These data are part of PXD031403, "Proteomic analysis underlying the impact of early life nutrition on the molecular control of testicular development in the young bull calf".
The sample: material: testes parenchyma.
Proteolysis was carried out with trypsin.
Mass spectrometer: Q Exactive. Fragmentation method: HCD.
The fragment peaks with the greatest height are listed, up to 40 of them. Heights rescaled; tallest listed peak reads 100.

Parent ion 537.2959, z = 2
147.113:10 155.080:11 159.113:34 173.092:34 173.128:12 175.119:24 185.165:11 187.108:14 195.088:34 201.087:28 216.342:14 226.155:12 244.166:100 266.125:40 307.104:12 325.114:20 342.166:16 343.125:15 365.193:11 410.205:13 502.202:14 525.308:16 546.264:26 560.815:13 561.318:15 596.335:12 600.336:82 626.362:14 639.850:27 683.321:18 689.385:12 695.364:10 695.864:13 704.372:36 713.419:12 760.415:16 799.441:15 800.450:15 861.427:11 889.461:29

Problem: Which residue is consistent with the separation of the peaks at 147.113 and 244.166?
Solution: Difference 97.053, in line with proline (P) (residue mass 97.053).

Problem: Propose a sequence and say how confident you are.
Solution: SVSVTQLDPK, high

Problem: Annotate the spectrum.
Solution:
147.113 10 y1
155.080 11 unassigned
159.113 34 a2
173.092 34 unassigned
173.128 12 unassigned
175.119 24 unassigned
185.165 11 unassigned
187.108 14 b2
195.088 34 unassigned
201.087 28 unassigned
216.342 14 unassigned
226.155 12 y2-H2O
244.166 100 y2
266.125 40 unassigned
307.104 12 unassigned
325.114 20 unassigned
342.166 16 y3-NH3
343.125 15 unassigned
365.193 11 unassigned
410.205 13 unassigned
502.202 14 unassigned
525.308 16 unassigned
546.264 26 unassigned
560.815 13 unassigned
561.318 15 unassigned
596.335 12 unassigned
600.336 82 y5
626.362 14 unassigned
639.850 27 unassigned
683.321 18 unassigned
689.385 12 unassigned
695.364 10 unassigned
695.864 13 unassigned
704.372 36 unassigned
713.419 12 unassigned
760.415 16 unassigned
799.441 15 unassigned
800.450 15 y7
861.427 11 unassigned
889.461 29 unassigned

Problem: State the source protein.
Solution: Actin-binding protein WASF1 (WASF1, Q0IIJ3), residues 77 to 86.